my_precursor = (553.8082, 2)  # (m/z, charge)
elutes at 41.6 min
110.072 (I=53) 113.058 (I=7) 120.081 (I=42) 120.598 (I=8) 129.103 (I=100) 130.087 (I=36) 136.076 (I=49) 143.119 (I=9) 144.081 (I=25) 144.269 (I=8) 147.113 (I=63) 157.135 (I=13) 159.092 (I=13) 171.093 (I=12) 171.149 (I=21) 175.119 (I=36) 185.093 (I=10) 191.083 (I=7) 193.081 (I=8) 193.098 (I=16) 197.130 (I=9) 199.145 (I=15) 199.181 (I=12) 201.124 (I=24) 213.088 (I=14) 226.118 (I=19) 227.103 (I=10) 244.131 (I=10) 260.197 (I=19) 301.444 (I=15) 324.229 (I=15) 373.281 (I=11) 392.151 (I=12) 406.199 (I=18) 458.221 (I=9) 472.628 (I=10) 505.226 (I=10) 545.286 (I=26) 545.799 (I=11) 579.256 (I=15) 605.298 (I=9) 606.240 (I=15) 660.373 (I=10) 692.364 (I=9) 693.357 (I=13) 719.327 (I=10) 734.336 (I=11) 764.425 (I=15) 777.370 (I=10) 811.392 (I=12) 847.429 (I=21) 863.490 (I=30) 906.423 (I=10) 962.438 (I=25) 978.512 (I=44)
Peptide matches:
  KDVDFELIK, probability 99%
Molecular formula: C51H83N11O16 | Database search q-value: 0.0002 | Protein match: T-complex protein 1 subunit epsilon (cct5, Q6NVI6) | Residues: 202-210 | Taxon: Danio rerio | Measured neutral mass: 1105.602 Da
Peak assignments: 147.113 y1, 260.197 y2, 373.281 y3, 764.425 y6, 863.490 y7, 978.512 y8, 244.131 b2, 458.221 b4, 605.298 b5, 734.336 b6, 847.429 b7, 129.103 y1-H2O, 130.087 y1-NH3, 226.118 b2-H2O, 227.103 b2-NH3, 545.286 precursor-NH3^2, 120.081 immonium F

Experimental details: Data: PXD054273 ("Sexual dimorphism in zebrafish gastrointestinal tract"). Biological source: Danio rerio. Sample conditions: material: gastrointestinal tract. The protease used was trypsin. Mass spectrometer: Q Exactive HF. Fragmentation method: HCD.